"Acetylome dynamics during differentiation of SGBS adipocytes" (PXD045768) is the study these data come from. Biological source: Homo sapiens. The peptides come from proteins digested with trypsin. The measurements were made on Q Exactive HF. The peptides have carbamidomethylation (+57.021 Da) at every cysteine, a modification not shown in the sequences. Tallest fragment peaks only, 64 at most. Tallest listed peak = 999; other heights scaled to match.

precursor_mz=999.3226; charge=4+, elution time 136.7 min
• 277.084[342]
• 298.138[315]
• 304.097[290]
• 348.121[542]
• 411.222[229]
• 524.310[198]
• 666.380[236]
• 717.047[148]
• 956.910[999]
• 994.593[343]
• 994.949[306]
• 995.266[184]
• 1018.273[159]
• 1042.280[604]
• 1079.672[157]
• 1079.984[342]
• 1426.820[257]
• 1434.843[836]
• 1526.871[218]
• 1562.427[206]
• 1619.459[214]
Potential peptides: {"M[+15.9949]EAPAELLAALPALATALALLLAWLLVRRGAAASPEPAR": "tentative"}
Peak assignments:
277.084	b2
298.138	EAP internal
348.121	b3
411.222	PAEL internal
994.593	y29^3+
1018.273	y30^3+
1434.843	y28^2+
1562.427	y31^2+